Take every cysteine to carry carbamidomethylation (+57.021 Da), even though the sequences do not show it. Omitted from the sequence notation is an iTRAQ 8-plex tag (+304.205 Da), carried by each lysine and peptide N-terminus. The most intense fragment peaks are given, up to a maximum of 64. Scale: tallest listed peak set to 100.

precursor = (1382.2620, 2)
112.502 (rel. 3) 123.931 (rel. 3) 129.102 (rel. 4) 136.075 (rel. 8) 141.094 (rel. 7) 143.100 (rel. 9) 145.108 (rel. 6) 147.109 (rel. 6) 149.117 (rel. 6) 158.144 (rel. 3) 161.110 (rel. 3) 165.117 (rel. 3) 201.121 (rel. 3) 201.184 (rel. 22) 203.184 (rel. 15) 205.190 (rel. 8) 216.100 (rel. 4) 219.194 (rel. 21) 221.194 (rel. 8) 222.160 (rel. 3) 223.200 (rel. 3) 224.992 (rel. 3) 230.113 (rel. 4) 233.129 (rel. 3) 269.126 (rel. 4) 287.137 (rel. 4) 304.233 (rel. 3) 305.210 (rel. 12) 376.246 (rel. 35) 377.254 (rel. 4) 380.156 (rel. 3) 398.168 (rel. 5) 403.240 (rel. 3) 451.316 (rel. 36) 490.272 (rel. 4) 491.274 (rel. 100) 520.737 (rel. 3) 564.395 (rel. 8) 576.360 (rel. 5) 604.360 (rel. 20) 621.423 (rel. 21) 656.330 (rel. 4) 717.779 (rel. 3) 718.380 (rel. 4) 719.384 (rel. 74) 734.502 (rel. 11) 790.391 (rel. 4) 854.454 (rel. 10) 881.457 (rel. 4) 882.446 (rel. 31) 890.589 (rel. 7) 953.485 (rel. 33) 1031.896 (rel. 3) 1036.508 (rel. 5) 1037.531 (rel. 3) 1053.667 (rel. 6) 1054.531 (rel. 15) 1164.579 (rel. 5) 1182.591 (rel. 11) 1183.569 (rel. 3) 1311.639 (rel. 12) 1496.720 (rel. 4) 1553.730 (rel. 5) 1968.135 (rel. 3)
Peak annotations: 136.08 -> immonium Y, 230.11 -> TQ internal, 305.21 -> tag ion, 376.25 -> b1, 451.32 -> y1, 491.27 -> b2, 564.40 -> y2, 576.36 -> a3, 604.36 -> b3, 621.42 -> y3, 719.38 -> b4, 734.50 -> y4, 854.45 -> a5, 882.45 -> b5, 890.59 -> y6, 953.49 -> b6, 1036.51 -> b7-H2O, 1053.67 -> y7, 1054.53 -> b7, 1164.58 -> b8-H2O, 1182.59 -> b8, 1311.64 -> b9, 1496.72 -> b11
Proposed sequence: ADIDYATQEANTIYGVLGIK
Match confidence: 99%
PTMs: only the fixed ones | Chemical formula: C110[13C]14H199N29[15N]2O39 | Share of listed intensity explained: 69% | Source protein: Small ribosomal subunit protein uS3c (rps3, A0T0I5) | Residues whose order the peaks leave open: A10-N11, T12-I13, G15-V16

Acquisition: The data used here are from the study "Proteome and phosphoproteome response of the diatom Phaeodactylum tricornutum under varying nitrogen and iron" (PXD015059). Sample species: Phaeodactylum tricornutum. Sample conditions: material: cells. The sample was digested using trypsin. The instrument used was LTQ Orbitrap Velos.